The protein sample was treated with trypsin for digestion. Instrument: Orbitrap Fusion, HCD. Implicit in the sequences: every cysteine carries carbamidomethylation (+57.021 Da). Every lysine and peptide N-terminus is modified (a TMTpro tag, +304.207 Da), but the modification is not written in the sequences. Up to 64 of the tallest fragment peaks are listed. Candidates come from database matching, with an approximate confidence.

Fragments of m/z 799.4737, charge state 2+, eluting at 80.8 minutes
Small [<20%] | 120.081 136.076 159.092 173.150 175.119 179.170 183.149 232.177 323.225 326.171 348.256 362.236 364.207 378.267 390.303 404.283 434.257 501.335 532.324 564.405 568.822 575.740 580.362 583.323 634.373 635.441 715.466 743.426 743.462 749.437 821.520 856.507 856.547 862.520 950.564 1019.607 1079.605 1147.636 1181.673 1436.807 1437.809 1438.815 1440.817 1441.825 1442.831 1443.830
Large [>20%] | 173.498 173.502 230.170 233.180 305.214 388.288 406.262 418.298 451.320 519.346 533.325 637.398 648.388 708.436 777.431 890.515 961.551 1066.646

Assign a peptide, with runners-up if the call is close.
#1 TLEELAWK (prob. 0.99)

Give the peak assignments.
W immonium	159.092
intact tag	305.214
a1+	378.267
b1+	406.262
y1+	451.320
b2-H2O+	501.335
b2+	519.346
y2+	637.398
b3+	648.388
y3+	708.436
a4+	749.437
b4+	777.431
y4+	821.520
a5+	862.520
b5+	890.515
y5+	950.564
b6+	961.551
y6+	1079.605
b7+	1147.636

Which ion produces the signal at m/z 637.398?
The identity of the m/z 637.398 peak is y2+: the last 2 residues (WK), charge 1+.

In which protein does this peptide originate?
Family with sequence similarity 184, member A (Fam184a, A0A8I5ZS46), residues 485 to 492.

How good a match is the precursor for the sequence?
The error is -2.7 ppm, given a calculated m/z of 799.4759.